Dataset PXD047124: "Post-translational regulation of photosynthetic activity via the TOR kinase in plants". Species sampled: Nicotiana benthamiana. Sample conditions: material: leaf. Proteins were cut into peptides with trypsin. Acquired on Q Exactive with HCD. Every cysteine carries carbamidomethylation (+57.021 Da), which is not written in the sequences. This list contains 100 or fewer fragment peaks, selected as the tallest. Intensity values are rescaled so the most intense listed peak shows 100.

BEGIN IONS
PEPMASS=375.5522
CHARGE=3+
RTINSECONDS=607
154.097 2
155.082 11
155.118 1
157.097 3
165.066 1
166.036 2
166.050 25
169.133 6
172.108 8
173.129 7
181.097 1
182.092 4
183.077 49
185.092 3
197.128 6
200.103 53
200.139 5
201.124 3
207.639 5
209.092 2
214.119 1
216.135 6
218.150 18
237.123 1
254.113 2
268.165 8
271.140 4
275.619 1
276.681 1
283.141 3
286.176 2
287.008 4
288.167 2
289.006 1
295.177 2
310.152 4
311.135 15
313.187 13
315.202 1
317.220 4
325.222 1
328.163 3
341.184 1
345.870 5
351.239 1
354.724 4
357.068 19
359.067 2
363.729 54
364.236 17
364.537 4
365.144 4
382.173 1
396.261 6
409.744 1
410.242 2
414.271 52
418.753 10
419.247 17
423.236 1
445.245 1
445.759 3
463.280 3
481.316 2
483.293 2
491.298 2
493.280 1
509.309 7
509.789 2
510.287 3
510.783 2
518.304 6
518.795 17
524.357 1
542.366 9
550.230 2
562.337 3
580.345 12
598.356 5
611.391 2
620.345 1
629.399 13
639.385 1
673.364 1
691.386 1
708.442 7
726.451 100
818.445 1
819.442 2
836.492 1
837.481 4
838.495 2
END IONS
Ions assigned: y2-H2O 200.139; y2-NH3 201.124; y4²⁺ 207.639; b2 216.135; y2 218.150; y3 317.220; y4-H2O 396.261; y4 414.271; b9-H2O²⁺ 445.245; y6 639.385
Call: SKGNVQPPVAK [fairly high, 90%]
Precursor error: -0.2 ppm
Matched intensity: 14%
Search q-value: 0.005
From protein: Uncharacterized protein LOC104230815 (LOC104230815, A0A1U7WXH8)
Neutral mass: 1123.635 Da
Stretches of unproven order: S1-K2, G3-V5, Q6-P7, A10-K11